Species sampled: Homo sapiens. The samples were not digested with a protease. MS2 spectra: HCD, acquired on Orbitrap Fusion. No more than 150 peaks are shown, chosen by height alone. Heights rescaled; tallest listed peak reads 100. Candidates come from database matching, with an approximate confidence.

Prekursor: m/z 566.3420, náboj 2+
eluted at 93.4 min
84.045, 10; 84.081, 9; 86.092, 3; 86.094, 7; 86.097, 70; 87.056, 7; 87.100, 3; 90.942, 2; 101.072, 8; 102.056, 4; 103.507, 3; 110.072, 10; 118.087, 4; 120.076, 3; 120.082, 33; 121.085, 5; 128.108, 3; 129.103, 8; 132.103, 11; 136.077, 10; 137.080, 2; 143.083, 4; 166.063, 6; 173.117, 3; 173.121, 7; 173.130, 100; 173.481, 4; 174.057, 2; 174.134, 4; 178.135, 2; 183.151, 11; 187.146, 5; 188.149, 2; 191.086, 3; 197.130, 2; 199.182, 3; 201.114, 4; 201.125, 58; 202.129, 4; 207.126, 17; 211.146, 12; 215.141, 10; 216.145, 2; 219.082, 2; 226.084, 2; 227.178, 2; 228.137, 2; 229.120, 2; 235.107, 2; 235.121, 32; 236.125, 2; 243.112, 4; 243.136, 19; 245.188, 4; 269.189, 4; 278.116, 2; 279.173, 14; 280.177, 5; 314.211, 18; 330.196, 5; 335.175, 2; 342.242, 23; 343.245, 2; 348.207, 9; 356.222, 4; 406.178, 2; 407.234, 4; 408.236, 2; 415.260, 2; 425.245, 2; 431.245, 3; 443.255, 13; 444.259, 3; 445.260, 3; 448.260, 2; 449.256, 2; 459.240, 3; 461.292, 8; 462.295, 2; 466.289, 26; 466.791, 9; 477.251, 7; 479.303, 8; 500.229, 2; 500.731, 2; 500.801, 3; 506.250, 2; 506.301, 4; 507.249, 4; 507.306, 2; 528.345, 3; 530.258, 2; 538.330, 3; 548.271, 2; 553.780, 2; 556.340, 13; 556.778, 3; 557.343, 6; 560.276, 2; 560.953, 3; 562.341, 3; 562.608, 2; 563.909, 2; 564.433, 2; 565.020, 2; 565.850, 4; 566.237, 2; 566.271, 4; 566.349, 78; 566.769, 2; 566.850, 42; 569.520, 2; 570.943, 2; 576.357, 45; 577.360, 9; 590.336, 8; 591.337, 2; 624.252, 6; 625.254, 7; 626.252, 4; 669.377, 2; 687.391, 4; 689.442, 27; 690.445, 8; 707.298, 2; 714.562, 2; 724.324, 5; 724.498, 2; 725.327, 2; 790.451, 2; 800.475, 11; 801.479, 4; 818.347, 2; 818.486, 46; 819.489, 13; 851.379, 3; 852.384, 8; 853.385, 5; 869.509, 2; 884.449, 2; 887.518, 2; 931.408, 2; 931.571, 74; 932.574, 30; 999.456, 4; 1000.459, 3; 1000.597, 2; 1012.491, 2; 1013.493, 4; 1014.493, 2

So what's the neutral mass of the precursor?
Take the m/z, subtract 1.00728, multiply what remains by 2, and you get 1130.669 Da.

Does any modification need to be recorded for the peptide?
Nope.

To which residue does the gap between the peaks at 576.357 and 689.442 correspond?
That is a gap of 113.085, so it matches leucine or isoleucine (L/I) (residue mass 113.084).

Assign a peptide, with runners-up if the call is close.
SLLELPHPLL
Certainty: 99%
Also possible: none in contention

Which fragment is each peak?
84.045 -> imm E-H2O, 86.097 -> imm L/I, 87.100 -> imm L/I iso1, 102.056 -> imm E, 110.072 -> imm H, 132.103 -> y1, 173.130 -> a2, 174.134 -> a2 iso1, 183.151 -> internal-LP-CO, 201.125 -> b2, 202.129 -> b2 iso1, 207.126 -> internal-PH-CO, 211.146 -> internal-LP, 215.141 -> internal-LE-CO, 216.145 -> internal-LE-CO iso1, 227.178 -> y2-H2O, 235.121 -> internal-PH, 236.125 -> internal-PH iso1, 243.136 -> internal-LE, 245.188 -> y2, 314.211 -> b3, 342.242 -> y3, 343.245 -> y3 iso1, 348.207 -> internal-LPH, 356.222 -> internal-LLE, 415.260 -> a4, 425.245 -> b4-H2O, 443.255 -> b4, 444.259 -> b4 iso1, 445.260 -> internal-LPHP, 461.292 -> y4-H2O, 462.295 -> y4-H2O iso1, 466.289 -> y8(2+), 466.791 -> y8(2+) iso1, 477.251 -> internal-ELPH, 479.303 -> y4, 500.801 -> b9(2+), 528.345 -> a5, 538.330 -> b5-H2O, 556.340 -> b5, 557.343 -> b5 iso1, 566.349 -> precursor(2+), 566.850 -> precursor(2+) iso1, 576.357 -> y5, 577.360 -> y5 iso1, 689.442 -> y6, 690.445 -> y6 iso1, 790.451 -> b7, 800.475 -> y7-H2O, 801.479 -> y7-H2O iso1, 818.486 -> y7, 819.489 -> y7 iso1, 931.571 -> y8, 932.574 -> y8 iso1, 1000.597 -> b9

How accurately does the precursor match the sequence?
The expected m/z is 566.3422, making the error -0.4 ppm.

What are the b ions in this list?
b2, b3, b4, b5, b7 and b9.

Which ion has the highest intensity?
The ion observed at m/z 173.130 is a2. It represents the first 2 residues (SL), charge 1+, minus CO.

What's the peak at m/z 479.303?
What appears at m/z 479.303 is y4, namely the last 4 residues (HPLL), charge 1+.